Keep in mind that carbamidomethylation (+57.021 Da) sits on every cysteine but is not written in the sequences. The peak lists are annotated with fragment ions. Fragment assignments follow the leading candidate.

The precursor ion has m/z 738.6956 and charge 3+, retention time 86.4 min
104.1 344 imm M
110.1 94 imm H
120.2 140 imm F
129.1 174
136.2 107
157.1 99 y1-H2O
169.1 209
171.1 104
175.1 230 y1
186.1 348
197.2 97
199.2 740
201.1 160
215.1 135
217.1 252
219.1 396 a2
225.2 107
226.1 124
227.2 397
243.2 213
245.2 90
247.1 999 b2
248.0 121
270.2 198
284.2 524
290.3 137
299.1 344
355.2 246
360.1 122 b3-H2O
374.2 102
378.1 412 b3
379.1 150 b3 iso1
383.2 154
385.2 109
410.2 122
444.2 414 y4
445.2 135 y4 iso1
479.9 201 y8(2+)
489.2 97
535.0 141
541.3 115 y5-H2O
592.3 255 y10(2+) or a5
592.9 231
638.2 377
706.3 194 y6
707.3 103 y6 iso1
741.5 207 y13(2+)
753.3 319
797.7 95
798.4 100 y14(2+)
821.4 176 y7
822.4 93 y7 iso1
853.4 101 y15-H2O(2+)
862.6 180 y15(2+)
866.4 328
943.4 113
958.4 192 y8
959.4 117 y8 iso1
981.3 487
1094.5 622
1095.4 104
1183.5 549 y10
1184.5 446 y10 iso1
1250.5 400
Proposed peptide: MDMIELGQLPQHDFDLGVR
Assignment confidence: 0.99
Formula: C96H152N26O30S2
Theoretical neutral mass: 2213.0609 Da
Error: +1.8 ppm
Intensity explained: 43%
Bonds covered: 11 of 18
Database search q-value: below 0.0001
Observed mass: 2213.065 Da

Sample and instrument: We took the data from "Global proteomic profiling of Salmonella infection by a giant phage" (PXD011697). The sample is from Salmonella phage SPN3US. Sample conditions: material: cells; medium: M9CA medium with glucose. Proteins were digested with trypsin. Recorded on Orbitrap Fusion Lumos. The fragment scans are low resolution (about ±0.5 m/z).